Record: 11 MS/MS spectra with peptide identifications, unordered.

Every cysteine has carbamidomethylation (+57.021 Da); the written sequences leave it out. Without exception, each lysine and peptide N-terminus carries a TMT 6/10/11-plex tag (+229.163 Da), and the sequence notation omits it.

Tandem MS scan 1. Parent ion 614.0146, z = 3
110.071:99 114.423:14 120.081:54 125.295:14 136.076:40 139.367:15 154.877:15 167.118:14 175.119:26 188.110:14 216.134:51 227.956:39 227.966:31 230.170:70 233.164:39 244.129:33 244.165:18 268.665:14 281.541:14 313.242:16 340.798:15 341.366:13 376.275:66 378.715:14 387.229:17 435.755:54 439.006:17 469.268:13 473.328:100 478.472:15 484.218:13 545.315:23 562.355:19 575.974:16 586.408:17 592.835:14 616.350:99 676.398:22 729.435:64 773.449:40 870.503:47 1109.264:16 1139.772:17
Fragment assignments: [(136.08, "Y immonium"), (230.17, "whole tag"), (376.28, "y1"), (473.33, "y2"), (545.32, "b3"), (586.41, "y3"), (616.35, "b4"), (729.44, "b5")]
First choice: DSLALM[Oxidation]QSYLPK, probability 99%
Modified residues: oxidation on M6

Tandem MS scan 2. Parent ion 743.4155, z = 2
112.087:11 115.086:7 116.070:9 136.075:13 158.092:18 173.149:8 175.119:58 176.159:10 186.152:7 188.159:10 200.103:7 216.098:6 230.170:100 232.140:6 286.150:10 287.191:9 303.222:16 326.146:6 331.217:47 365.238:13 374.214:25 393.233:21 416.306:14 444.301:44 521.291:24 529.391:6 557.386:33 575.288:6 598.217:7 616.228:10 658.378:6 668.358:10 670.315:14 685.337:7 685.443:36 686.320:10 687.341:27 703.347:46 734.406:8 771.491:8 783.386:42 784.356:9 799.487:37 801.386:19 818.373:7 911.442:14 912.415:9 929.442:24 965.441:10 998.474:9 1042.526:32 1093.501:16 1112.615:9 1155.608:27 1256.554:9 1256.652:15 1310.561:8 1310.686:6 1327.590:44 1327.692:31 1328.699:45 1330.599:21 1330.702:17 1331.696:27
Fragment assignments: [(112.09, "R-NH3 immonium"), (158.09, "y1-NH3"), (175.12, "y1"), (200.10, "internal AQ"), (230.17, "whole tag"), (286.15, "y2-NH3"), (303.22, "a1"), (331.22, "b1"), (374.21, "y3"), (416.31, "a2"), (444.30, "b2"), (529.39, "a3"), (557.39, "b3"), (670.32, "y6-NH3"), (685.44, "b4"), (687.34, "y6"), (734.41, "precursor-H2O(2+)"), (771.49, "a5"), (784.36, "y7-NH3"), (799.49, "b5"), (801.39, "y7"), (912.42, "y8-NH3"), (929.44, "y8"), (1042.53, "y9"), (1112.62, "b8"), (1155.61, "y10")]
First choice: TIIQNPSEAQR, probability 99%
Modified residues: only the fixed ones

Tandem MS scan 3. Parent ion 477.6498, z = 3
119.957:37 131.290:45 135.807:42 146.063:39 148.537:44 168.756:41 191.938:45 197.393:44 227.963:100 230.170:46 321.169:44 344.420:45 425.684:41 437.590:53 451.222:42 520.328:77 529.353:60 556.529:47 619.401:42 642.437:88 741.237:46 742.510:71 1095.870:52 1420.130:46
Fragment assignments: [(230.17, "whole tag"), (520.33, "y3"), (529.35, "b3"), (619.40, "y4"), (642.44, "b4")]
First choice: VLSLVAVGSK, probability 90%
Modified residues: only the fixed ones

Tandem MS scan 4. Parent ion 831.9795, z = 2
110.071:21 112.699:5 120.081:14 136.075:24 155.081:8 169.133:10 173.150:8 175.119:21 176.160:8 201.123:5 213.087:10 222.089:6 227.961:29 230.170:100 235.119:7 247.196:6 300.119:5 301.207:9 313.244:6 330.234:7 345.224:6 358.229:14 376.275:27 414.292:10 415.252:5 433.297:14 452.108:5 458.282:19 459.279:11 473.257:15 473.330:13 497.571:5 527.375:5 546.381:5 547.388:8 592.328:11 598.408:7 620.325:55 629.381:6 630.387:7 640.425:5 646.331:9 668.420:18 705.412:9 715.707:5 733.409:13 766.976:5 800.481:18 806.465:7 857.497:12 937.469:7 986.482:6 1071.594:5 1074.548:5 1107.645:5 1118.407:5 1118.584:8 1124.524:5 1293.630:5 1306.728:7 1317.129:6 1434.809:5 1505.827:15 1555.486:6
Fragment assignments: [(230.17, "whole tag"), (330.23, "a1"), (358.23, "b1"), (376.28, "y1"), (433.30, "y2"), (459.28, "b2"), (546.38, "y3"), (629.38, "b4"), (806.47, "y5"), (857.50, "b6")]
First choice: QTLGLDMELGK, probability 90%
Modified residues: only the fixed ones

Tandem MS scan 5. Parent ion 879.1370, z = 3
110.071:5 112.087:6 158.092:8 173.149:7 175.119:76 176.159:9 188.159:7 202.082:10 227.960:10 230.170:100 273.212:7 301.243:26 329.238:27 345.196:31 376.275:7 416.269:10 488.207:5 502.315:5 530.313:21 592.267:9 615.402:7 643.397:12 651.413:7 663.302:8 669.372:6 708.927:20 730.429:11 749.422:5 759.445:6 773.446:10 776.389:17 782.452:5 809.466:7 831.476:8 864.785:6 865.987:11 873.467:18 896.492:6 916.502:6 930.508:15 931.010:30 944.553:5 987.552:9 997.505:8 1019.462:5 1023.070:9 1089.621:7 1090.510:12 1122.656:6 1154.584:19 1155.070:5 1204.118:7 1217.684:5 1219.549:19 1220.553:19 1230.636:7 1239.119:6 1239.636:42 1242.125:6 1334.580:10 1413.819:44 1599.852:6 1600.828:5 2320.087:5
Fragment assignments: [(112.09, "R-NH3 immonium"), (158.09, "y1-NH3"), (175.12, "y1"), (202.08, "internal SN"), (230.17, "whole tag"), (301.24, "a1"), (329.24, "b1"), (416.27, "b2"), (488.21, "y4-NH3"), (502.32, "a3"), (530.31, "b3"), (592.27, "y5"), (615.40, "a4"), (643.40, "b4"), (651.41, "b8(2+)"), (663.30, "y6"), (708.93, "b9(2+)"), (730.43, "b5"), (773.45, "b10(2+)"), (776.39, "y7"), (831.48, "b6"), (865.99, "b12(2+)"), (873.47, "precursor-NH3(3+)"), (930.51, "b13(2+)"), (931.01, "b13(2+) 13C"), (944.55, "b7"), (1090.51, "y10"), (1219.55, "y11"), (1220.55, "y11 13C"), (1334.58, "y12")]
First choice: VSNLSTLKDEANELASNTDR, probability 99%
Modified residues: only the fixed ones

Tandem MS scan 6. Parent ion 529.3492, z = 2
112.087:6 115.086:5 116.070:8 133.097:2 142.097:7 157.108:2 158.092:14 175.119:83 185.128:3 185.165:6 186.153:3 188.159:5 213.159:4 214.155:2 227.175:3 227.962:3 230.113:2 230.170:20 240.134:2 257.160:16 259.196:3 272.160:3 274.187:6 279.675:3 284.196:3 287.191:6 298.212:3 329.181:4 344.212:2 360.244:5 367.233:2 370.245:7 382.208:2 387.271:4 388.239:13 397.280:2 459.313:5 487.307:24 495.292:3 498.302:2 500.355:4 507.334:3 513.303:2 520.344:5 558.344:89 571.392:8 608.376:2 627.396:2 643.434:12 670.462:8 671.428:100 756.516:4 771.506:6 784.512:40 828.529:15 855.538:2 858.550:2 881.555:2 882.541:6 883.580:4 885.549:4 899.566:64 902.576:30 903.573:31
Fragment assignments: [(112.09, "R-NH3 immonium"), (157.11, "y1-H2O"), (158.09, "y1-NH3"), (175.12, "y1"), (185.13, "internal AL"), (185.17, "internal LV-CO"), (213.16, "internal LV"), (227.18, "internal LL"), (230.17, "whole tag"), (257.16, "y2-NH3"), (259.20, "a1"), (272.16, "internal TVA"), (274.19, "y2"), (284.20, "internal VAL"), (287.19, "b1"), (298.21, "internal ALL"), (360.24, "a2"), (370.25, "y3-NH3"), (387.27, "y3"), (388.24, "b2"), (397.28, "internal VALL"), (459.31, "a3"), (487.31, "b3"), (500.36, "y4"), (520.34, "precursor-H2O(2+)"), (558.34, "b4"), (571.39, "y5"), (643.43, "a5"), (670.46, "y6"), (671.43, "b5"), (756.52, "a6"), (771.51, "y7"), (784.51, "b6"), (883.58, "b7")]
First choice: GTVALLVR, probability 99%
Modified residues: only the fixed ones

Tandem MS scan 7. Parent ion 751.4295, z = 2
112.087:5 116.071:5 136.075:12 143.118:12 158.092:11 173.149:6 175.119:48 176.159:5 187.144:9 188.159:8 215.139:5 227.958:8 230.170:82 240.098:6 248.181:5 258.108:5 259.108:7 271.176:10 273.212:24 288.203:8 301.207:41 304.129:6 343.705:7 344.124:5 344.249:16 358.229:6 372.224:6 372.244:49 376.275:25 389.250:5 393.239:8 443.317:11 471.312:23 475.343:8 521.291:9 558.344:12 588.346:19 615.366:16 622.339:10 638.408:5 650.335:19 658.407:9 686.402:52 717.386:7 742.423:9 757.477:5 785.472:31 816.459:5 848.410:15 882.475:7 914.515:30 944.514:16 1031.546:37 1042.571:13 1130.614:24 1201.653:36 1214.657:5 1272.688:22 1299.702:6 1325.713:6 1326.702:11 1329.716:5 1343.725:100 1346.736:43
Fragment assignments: [(112.09, "R-NH3 immonium"), (158.09, "y1-NH3"), (175.12, "y1"), (187.14, "internal TL-CO"), (215.14, "internal TL"), (230.17, "whole tag"), (240.10, "internal EQ-H2O"), (258.11, "internal EQ"), (271.18, "y2-NH3"), (273.21, "a1"), (288.20, "y2"), (301.21, "b1"), (344.25, "a2"), (372.22, "y3-NH3"), (372.24, "b2"), (389.25, "y3"), (443.32, "a3"), (471.31, "b3"), (558.34, "b4"), (588.35, "y5"), (615.37, "b5"), (658.41, "a6"), (686.40, "b6"), (717.39, "y6"), (742.42, "precursor-H2O(2+)"), (757.48, "a7"), (785.47, "b7"), (816.46, "y7"), (914.52, "b8"), (944.51, "y9"), (1031.55, "y10"), (1042.57, "b9"), (1130.61, "y11"), (1201.65, "y12"), (1214.66, "b11")]
First choice: AAVSGAVEQATLR, probability 99%
Modified residues: only the fixed ones

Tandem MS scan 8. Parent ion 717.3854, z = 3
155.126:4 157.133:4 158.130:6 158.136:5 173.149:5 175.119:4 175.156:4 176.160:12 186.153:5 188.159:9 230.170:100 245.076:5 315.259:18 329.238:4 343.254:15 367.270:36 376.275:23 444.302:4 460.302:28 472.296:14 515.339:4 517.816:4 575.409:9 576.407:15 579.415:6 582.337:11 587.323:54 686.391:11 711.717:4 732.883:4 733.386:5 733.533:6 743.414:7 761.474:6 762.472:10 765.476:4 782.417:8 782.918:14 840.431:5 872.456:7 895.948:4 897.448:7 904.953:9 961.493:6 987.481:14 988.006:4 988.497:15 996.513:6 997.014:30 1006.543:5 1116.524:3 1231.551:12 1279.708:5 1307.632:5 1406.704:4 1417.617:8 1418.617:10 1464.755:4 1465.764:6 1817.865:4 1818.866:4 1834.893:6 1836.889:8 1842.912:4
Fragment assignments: [(230.17, "whole tag"), (245.08, "internal ED"), (315.26, "a1"), (343.25, "b1"), (367.27, "y2(2+)"), (376.28, "y1"), (444.30, "a2"), (460.30, "y4(2+)"), (472.30, "b2"), (517.82, "y5(2+)"), (582.34, "y6(2+)"), (587.32, "b3"), (686.39, "b4"), (711.72, "precursor-NH3(3+)"), (732.88, "y9(2+)"), (733.39, "y9(2+) 13C"), (733.53, "y2"), (743.41, "b5"), (782.42, "y10(2+)"), (782.92, "y10(2+) 13C"), (872.46, "b6"), (987.48, "b7"), (1116.52, "b8"), (1231.55, "b9"), (1417.62, "b11"), (1418.62, "b11 13C"), (1464.76, "y9"), (1465.76, "y9 13C")]
First choice: IEDVGEDEDADKK, probability 99%
Modified residues: only the fixed ones

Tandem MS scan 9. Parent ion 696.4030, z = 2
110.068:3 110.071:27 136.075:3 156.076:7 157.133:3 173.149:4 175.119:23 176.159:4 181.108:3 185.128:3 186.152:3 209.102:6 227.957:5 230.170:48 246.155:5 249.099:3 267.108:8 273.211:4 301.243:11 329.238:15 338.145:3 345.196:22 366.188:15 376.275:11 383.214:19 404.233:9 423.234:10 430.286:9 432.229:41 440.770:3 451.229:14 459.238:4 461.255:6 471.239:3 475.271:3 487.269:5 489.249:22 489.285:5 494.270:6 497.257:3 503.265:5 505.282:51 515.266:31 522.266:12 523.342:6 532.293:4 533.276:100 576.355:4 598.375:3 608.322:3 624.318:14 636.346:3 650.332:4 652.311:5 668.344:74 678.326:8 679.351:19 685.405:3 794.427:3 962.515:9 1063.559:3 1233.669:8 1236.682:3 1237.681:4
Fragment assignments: [(230.17, "whole tag"), (301.24, "a1"), (329.24, "b1"), (345.20, "y4-H2O(2+)"), (376.28, "y1"), (430.29, "b2"), (576.36, "y3"), (598.38, "b4"), (685.41, "b5"), (794.43, "y5"), (962.52, "y7"), (1063.56, "y8")]
First choice: VTPASMAEK, probability 90%
Modified residues: only the fixed ones

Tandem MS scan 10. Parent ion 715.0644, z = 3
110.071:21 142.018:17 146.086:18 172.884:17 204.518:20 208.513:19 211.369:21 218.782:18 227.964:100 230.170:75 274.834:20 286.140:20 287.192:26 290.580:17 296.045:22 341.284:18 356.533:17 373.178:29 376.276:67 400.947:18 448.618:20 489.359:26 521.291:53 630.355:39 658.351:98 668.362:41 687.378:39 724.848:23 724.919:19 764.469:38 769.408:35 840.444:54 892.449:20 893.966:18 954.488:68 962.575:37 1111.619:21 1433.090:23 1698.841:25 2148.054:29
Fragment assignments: [(230.17, "whole tag"), (286.14, "internal PTS"), (287.19, "y3-NH3(2+)"), (376.28, "y1"), (489.36, "y2"), (521.29, "b2"), (668.36, "b3"), (764.47, "y5"), (769.41, "b4"), (840.44, "b5"), (954.49, "b6"), (962.58, "y7")]
First choice: YQFTANVQPTSSTIK, probability 99%
Modified residues: only the fixed ones

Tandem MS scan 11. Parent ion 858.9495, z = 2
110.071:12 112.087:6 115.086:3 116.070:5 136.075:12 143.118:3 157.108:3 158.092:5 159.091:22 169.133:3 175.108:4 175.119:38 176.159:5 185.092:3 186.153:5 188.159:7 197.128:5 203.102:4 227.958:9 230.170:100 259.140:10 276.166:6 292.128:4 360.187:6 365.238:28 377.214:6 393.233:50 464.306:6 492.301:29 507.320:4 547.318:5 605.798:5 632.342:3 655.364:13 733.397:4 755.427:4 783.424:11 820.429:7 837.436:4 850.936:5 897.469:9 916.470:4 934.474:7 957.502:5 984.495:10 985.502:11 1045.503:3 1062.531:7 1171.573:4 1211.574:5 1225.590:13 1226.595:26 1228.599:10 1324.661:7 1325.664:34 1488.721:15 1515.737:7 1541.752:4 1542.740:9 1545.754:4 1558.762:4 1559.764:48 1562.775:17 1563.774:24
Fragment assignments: [(112.09, "R-NH3 immonium"), (136.08, "Y immonium"), (157.11, "y1-H2O"), (158.09, "y1-NH3"), (159.09, "W immonium"), (175.11, "internal TT-CO"), (175.12, "y1"), (185.09, "internal TT-H2O"), (203.10, "internal TT"), (230.17, "whole tag"), (259.14, "y2-NH3"), (276.17, "y2"), (292.13, "internal YQ"), (360.19, "y3-NH3"), (365.24, "a1"), (377.21, "y3"), (393.23, "b1"), (464.31, "a2"), (492.30, "b2"), (547.32, "y5"), (655.36, "b3"), (733.40, "y6"), (755.43, "a4"), (783.42, "b4"), (820.43, "y7"), (897.47, "b5"), (916.47, "y8-H2O"), (934.47, "y8"), (984.50, "b6"), (985.50, "b6 13C"), (1045.50, "y9-NH3"), (1062.53, "y9"), (1225.59, "y10"), (1324.66, "y11")]
First choice: YVYQNSWGITTR, probability 99%
Modified residues: only the fixed ones

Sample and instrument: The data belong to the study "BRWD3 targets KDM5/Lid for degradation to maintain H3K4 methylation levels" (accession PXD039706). organism=Drosophila melanogaster. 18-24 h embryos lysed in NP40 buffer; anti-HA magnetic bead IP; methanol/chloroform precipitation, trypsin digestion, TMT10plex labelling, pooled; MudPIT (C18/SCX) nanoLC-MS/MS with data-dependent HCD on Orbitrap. The sample: material: embryos; time: 18-24 h after egg laying; extract: anti-HA immunoprecipitation; mixed conditions: BRWD3-HA IP and Oregon-R control IP, 3 replicates each. Digestion protease: trypsin. Instrument: Orbitrap Fusion; fragmentation: HCD.